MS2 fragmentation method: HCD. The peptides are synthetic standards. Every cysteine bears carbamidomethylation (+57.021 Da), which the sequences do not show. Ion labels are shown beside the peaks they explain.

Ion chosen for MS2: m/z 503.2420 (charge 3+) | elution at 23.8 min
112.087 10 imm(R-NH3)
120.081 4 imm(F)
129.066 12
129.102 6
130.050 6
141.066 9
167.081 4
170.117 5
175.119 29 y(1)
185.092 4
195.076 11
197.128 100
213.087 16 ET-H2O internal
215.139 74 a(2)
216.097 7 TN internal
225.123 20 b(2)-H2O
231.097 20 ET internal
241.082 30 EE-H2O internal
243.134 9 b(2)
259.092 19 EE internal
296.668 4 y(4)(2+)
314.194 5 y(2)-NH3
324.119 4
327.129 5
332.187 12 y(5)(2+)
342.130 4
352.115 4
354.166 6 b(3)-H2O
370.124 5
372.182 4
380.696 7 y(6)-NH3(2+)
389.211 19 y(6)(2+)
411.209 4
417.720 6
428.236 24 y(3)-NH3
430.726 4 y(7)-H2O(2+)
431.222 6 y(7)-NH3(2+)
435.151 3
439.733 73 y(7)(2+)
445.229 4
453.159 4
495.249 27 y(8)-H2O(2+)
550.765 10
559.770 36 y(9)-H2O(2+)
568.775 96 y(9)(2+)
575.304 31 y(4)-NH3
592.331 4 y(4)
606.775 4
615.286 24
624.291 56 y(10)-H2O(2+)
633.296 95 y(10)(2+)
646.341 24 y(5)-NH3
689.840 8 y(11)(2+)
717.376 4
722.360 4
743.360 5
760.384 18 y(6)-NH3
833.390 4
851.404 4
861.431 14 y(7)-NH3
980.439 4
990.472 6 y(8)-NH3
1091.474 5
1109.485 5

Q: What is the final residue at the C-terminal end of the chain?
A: R, that is, arginine.

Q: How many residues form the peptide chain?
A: 12 residues.

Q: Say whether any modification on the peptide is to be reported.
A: No, none.

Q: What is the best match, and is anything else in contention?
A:
1. ELEEETNAFNRR: 99%

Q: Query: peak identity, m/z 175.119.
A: That peak, m/z 175.119, is y(1): the last residue (R), charge 1+.

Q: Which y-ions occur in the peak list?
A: y1, y4, y5, y6, y7, y9, y10 and y11.

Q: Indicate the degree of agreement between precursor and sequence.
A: That is an error of -1.4 ppm, since the calculated m/z is 503.2427.

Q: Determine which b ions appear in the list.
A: b2.